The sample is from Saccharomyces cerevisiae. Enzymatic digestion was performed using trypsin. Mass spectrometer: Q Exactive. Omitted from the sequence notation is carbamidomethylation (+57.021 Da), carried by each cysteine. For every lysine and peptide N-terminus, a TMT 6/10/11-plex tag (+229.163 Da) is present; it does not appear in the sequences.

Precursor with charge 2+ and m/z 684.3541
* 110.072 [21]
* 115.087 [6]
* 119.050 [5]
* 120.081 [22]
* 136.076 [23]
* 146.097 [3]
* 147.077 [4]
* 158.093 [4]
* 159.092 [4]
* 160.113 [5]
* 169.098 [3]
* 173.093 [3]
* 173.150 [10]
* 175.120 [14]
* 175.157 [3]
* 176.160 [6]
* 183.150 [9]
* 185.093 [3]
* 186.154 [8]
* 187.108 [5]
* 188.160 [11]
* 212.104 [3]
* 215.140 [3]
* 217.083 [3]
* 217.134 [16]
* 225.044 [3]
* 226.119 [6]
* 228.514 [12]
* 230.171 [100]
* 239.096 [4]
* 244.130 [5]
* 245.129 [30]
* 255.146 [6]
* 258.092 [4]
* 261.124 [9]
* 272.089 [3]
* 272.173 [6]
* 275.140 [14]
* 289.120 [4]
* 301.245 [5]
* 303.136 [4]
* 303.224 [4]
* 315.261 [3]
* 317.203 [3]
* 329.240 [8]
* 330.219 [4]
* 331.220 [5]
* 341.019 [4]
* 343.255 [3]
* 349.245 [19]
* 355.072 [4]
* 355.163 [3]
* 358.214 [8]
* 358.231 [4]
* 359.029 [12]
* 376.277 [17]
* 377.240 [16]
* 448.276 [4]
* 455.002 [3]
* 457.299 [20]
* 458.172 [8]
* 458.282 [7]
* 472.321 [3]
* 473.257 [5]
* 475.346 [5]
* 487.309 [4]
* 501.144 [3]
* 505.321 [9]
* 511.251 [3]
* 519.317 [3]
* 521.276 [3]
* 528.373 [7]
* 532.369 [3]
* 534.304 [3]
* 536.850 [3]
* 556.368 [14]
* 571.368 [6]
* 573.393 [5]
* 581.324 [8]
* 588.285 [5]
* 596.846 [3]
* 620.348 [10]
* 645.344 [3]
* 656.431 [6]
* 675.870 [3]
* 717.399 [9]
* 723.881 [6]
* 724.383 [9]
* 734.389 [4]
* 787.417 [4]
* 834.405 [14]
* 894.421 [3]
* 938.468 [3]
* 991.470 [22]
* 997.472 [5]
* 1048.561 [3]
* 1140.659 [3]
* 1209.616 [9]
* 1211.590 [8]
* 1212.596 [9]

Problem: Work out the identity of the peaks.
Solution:
- imm. F, 120.08
- imm. Y, 136.08
- y1-NH3, 158.09
- y1, 175.12
- whole tag, 230.17
- y2-NH3, 255.15
- y2, 272.17
- a1, 349.25
- b1, 377.24
- int PCAE, 458.17
- y4, 534.30
- y5-H2O, 645.34
- y6, 734.39
- b5, 834.41
- y7, 894.42
- y8, 991.47
- b6, 997.47

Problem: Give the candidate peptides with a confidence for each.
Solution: FPCAEYVPR
Posterior probability: 0.99
Runners-up: none

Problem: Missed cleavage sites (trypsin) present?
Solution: Missed cleavages: none.

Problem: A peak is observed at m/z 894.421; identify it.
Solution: The peak at m/z 894.421 is the ion y7, which here means the last 7 residues (CAEYVPR), charge 1+.